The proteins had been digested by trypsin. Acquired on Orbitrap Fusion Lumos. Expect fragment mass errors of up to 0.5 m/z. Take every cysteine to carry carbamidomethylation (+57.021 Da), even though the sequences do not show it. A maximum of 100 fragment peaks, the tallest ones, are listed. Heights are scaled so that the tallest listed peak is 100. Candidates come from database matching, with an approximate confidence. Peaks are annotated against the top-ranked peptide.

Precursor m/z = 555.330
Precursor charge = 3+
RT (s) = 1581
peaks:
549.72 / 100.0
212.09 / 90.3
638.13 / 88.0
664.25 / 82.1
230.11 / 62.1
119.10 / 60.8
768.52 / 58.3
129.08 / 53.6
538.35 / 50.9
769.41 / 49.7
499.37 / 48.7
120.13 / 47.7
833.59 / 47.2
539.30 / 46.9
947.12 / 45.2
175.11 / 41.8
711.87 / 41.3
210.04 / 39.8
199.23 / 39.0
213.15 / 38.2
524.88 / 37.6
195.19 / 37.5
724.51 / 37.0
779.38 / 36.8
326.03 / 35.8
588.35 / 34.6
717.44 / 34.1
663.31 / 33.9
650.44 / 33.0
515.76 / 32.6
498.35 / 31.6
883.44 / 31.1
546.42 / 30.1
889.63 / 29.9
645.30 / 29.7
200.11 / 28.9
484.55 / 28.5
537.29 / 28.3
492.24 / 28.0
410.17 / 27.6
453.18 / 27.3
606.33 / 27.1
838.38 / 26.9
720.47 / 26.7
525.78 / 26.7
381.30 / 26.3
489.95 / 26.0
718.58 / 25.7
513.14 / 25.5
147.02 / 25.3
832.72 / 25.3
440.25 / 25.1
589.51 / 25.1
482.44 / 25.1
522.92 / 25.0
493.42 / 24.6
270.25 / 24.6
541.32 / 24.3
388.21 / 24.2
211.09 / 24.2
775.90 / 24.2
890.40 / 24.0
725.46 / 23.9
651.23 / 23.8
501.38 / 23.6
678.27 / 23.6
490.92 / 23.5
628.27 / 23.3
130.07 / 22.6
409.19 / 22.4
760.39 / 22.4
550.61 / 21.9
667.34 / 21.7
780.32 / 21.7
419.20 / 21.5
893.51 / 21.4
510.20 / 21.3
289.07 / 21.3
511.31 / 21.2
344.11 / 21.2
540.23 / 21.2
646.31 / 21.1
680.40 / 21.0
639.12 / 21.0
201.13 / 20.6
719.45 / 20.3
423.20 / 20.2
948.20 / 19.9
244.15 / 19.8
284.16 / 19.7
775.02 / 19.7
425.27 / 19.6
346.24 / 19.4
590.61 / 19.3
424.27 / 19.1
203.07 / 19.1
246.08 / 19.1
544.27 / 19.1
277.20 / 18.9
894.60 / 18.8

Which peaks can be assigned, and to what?
y1 (175.11), y2-H2O or y4^2 (270.25), y7^2 (419.20), b4 (453.18), b9^2 (499.37), y10^2 (606.33), y11^2 or b6-NH3 (663.31), y5 (667.34), b6 (680.40), y6 (724.51), y13^2 (768.52)

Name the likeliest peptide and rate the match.
KPNLQVFLGKHNLR, near certain

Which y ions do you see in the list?
y1, y5, y6, y7, y10 and y13.